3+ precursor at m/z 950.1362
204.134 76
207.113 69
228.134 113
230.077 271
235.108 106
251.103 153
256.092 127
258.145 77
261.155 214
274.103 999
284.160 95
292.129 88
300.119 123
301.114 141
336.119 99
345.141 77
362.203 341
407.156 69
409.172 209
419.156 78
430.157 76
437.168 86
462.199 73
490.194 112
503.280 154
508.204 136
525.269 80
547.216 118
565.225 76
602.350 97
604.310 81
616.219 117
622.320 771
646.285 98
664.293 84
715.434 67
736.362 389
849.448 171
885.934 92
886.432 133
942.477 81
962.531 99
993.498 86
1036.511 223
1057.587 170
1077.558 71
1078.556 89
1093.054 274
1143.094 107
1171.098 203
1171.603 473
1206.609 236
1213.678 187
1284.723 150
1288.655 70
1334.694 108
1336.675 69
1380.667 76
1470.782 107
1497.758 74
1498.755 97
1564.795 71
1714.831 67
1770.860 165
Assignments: 204.134 = y(2) +GK, 261.155 = y(3) +G, 362.203 = y(4) +T, 525.269 = y(5) +Y, 622.320 = y(6) +P, 736.362 = y(7) +N, 849.448 = y(8) +I, 962.531 = y(9) +I, 1077.558 = y(10) +D, 1206.609 = y(11) +E, 1334.694 = y(12) +K, 1497.758 = y(13) +Y, 1770.860 = y(16) +GSE, 885.934 = y(16)^2+, 942.477 = y(17)^2+ +L, 1036.511 = y(19)^2+ +ST, 1093.054 = y(20)^2+ +L, 1171.098 = y(22)^2+ +GV, 274.103 = b(3) +TGD, 437.168 = b(4) +Y, 508.204 = b(5) +A, 565.225 = b(6) +G, 664.293 = b(7) +V, 604.310 = y(6)-H2O, 256.092 = b(3)-H2O, 419.156 = b(4)-H2O, 490.194 = b(5)-H2O, 547.216 = b(6)-H2O, 646.285 = b(7)-H2O, 409.172 = a(4), 207.113 = int YA-CO, 228.134 = int IN, 235.108 = int YA, 258.145 = int KE, 292.129 = int YAG, 336.119 = int GDY, 407.156 = int GDYA, 886.432 = y(16)^2+ iso1, 1078.556 = y(10) iso1, 1171.603 = y(22)^2+ iso1, 1498.755 = y(13) iso1
Best hit: TGDYAGVLSTLGSEYKEDIINPYTGGK (near certain)
Elemental formula: C126H194N30O45
Calculated monoisotopic mass: 2847.3814 Da
Error: +1.9 ppm
Protein's organism: Acetivibrio thermocellus

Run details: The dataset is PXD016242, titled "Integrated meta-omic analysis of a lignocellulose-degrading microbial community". Experimental condition: organism: SEM1b microbial consortium (Ruminiclostridium thermocellum, Coprothermobacter proteolyticus, Methanothermobacter thermautotrophicus and others); material: cells from culture; medium: spruce cellulose medium; time: 13 h. Digestion: trypsin. Mass spectrometer: Q Exactive. Fragmentation method: HCD.